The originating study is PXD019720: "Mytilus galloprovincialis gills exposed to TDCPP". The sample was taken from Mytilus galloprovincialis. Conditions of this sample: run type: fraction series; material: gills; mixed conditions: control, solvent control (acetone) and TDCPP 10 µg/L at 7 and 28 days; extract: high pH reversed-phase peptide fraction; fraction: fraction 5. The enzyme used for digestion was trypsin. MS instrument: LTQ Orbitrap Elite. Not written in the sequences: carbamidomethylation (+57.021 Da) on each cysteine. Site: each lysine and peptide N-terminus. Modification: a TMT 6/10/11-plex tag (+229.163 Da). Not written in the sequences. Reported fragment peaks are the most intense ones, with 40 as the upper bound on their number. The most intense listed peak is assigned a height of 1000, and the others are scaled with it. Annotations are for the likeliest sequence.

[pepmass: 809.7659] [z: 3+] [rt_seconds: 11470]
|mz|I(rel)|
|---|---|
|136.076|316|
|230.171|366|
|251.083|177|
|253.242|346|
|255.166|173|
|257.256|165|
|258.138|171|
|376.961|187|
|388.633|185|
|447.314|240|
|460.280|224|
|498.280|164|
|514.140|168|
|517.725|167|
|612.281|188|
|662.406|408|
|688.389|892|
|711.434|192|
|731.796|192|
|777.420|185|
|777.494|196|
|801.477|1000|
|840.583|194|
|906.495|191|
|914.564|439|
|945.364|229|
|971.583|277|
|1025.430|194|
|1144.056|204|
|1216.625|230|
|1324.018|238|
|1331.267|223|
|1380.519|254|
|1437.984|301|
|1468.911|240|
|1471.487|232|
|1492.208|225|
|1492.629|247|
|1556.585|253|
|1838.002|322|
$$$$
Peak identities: y2 = 447.314, y4 = 662.406, b2 = 460.280, b4 = 688.389, b5 = 801.477, b6 = 914.564, b7 = 971.583, imm(Y) = 136.076, cleaved tag = 230.171
Candidate: VMIDLLGTYTEDNASQAK
P(correct): 90%
Modified residues: only the fixed ones
Theoretical neutral mass: 2426.2769 Da
Precursor error: -0.4 ppm
Matched intensity: 39%
Bonds covered: 7 of 17
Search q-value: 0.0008
Protein match: Eukaryotic translation initiation factor 3 subunit M (MGAL_10B009980, A0A8B6FAS4)
Location: 187-204
Species: Mytilus galloprovincialis
Neutral mass: 2426.276 Da